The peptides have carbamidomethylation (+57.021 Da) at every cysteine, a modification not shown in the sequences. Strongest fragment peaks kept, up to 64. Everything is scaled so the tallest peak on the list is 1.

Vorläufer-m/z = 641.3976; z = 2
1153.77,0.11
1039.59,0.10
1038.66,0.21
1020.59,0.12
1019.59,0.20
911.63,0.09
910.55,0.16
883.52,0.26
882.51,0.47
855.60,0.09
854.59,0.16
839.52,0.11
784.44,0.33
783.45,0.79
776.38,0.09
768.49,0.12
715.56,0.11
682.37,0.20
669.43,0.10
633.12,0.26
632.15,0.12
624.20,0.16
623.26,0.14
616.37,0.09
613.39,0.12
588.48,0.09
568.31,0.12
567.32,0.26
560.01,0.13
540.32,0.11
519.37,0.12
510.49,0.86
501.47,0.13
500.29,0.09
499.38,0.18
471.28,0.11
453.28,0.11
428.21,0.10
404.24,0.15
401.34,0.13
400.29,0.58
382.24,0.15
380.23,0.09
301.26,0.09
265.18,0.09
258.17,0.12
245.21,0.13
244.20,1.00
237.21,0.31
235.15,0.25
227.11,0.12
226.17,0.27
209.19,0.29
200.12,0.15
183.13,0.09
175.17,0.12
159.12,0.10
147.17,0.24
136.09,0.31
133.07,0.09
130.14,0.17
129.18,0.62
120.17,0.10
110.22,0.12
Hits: {"KADLAGLVAAKPK": "confident"}
Modified residues: none
Chemical formula: C58H104N16O16
Theoretical neutral mass: 1280.7816 Da
Error: -0.8 ppm
Share of listed intensity explained: 45%
Cleavages seen: 10 of 12
Organism: Exaiptasia diaphana
Observed mass: 1280.781 Da
Order not shown by the fragments: D3-L4, G6-L7
Matched peaks:
  129.18 y1-H2O+
  147.17 y1+
  183.13 b2-NH3+
  200.12 b2+
  226.17 y2-H2O+
  244.20 y2+
  400.29 a4+
  428.21 b4+
  471.28 a5+
  499.38 b5+
  613.39 y6+
  669.43 b7+
  768.49 b8+
  783.45 y8+
  784.44 y8+ iso1
  839.52 b9+
  854.59 y9+
  855.60 y9+ iso1
  910.55 b10+
  911.63 b10+ iso1
  1038.66 b11+
  1039.59 b11+ iso1
  1153.77 y12+

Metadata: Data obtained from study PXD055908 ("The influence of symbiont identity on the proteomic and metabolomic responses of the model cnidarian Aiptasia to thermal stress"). Sampled organism(s): Exaiptasia diaphana. Proteins were proteolysed with trypsin. Spectra were acquired by HCD fragmentation; the instrument was Orbitrap Fusion Lumos. The fragment scans are low resolution (about ±0.5 m/z).